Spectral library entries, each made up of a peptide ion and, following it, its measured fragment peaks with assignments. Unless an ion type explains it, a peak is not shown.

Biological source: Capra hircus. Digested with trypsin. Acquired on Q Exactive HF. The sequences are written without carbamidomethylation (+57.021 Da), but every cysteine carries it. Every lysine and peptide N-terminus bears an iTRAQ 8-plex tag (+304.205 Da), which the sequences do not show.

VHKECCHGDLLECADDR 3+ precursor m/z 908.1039
110.07  44 "Imm-H"
133.04  9 "Imm-C(cam)"
158.09  7 "y1-NH3+"
175.12  95 "y1+"
273.12  14 "y2-NH3+"
290.15  100 "y2+"
305.21  23 "tag ion"
376.28  10 "a1+"
404.28  57 "b1+"
513.35  14 "a2+"
541.33  18 "b2+"
551.84  10 "b4++"
619.22  9 "y5-NH3+"
636.24  25 "y5+"
765.29  13 "y6+"
866.43  30 "b9++"
878.37  18 "y7+"
991.46  44 "y8+"
1106.47  11 "y9+"
1163.50  39 "y10+"
1300.56  17 "y11+"
Estimated confidence: 0.99

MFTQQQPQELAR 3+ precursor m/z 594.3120
101.07  59 "Imm-Q"
104.05  6 "Imm-M"
112.09  4 "Imm-R-NH3"
158.09  8 "y1-NH3+"
175.12  36 "y1+"
198.12  7 "internal QP-CO"
212.10  9 "internal TQ-H2O"
226.12  24 "internal QP"
229.13  8 "y2-NH3+"
230.11  11 "internal TQ"
240.10  25 "internal QE-H2O"
246.16  9 "y2+"
257.12  9 "internal QQ"
258.11  6 "internal QE"
337.15  7 "internal PQE-H2O"
355.16  24 "internal PQE"
357.20  7 "y6++"
359.24  16 "y3+"
408.26  16 "a1+"
436.25  97 "b1+"
468.25  7 "internal PQEL"
488.28  15 "y4+"
555.32  18 "a2+"
583.32  44 "b2+"
599.32  8 "y5-NH3+"
616.34  17 "y5+"
666.35  21 "b3-H2O+"
684.37  13 "b3+"
696.37  8 "y6-NH3+"
713.39  100 "y6+"
812.43  12 "b4+"
824.43  11 "y7-NH3+"
841.45  10 "y7+"
940.49  4 "b5+"
952.48  6 "y8-NH3+"
969.51  7 "y8+"
Estimated confidence: 0.99

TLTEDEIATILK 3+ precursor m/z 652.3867
102.05  24 "Imm-E"
155.08  3 "internal AT-H2O"
173.09  4 "internal AT"
227.07  3 "internal ED-H2O"
245.08  16 "internal ED"
406.25  16 "b1+"
451.31  56 "y1+"
459.21  3 "internal LTED"
491.35  4 "a2+"
501.33  7 "b2-H2O+"
519.34  28 "b2+"
564.40  64 "y2+"
602.38  9 "b3-H2O+"
620.39  13 "b3+"
677.48  10 "y3+"
731.42  3 "b4-H2O+"
749.43  18 "b4+"
778.53  10 "y4+"
846.46  5 "b5-H2O+"
849.57  4 "y5+"
864.46  59 "b5+"
965.51  13 "a6+"
975.49  6 "b6-H2O+"
993.50  100 "b6+"
1106.59  12 "b7+"
1260.65  13 "b9-H2O+"
Estimated confidence: 0.99

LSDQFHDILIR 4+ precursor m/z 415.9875
101.07  13 "Imm-Q"
110.07  100 "Imm-H"
112.09  4 "Imm-R-NH3"
158.09  9 "y1-NH3+"
175.12  47 "y1+"
271.18  14 "y2-NH3+"
288.20  16 "y2+"
305.21  5 "tag ion"
342.20  4 "internal DIL"
366.18  7 "internal HDI"
383.73  16 "y6++"
400.16  6 "internal FHD"
401.29  18 "y3+"
479.26  8 "internal HDIL"
512.78  4 "y8-NH3++"
514.37  39 "y4+"
629.40  54 "y5+"
766.46  27 "y6+"
913.53  12 "y7+"
Estimated confidence: 0.99

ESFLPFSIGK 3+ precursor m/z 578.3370
434.25  51 "b1+"
451.31  69 "y1+"
503.27  28 "b2-H2O+"
508.33  95 "y2+"
521.28  78 "b2+"
640.36  34 "a3+"
668.35  92 "b3+"
708.45  41 "y4+"
781.44  100 "b4+"
Estimated confidence: 0.99

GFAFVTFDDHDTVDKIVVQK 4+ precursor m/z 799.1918
101.07  8 "Imm-Q"
110.07  100 "Imm-H"
219.11  6 "internal FA"
225.10  7 "internal DH-CO"
253.09  28 "internal DH"
362.23  31 "b1+"
451.31  43 "y1+"
481.30  23 "a2+"
483.15  6 "internal DDHD"
509.30  46 "b2+"
552.34  13 "a3+"
561.36  6 "y2-H2O+"
562.35  24 "y2-NH3+"
579.37  23 "y2+"
580.34  97 "b3+"
661.95  7 "y6++"
678.44  36 "y3+"
699.41  22 "a4+"
721.35  8 "b10++"
727.41  85 "b4+"
768.73  9 "b15+++"
777.51  31 "y4+"
778.87  27 "b11++"
806.42  9 "b16+++"
820.39  9 "b12-H2O++"
826.47  37 "b5+"
829.40  9 "b12++"
909.51  15 "b6-H2O+"
927.52  14 "b6+"
936.44  19 "b14++"
945.57  7 "y11++"
1189.62  14 "b8+"
1304.64  20 "b9+"
Estimated confidence: 0.99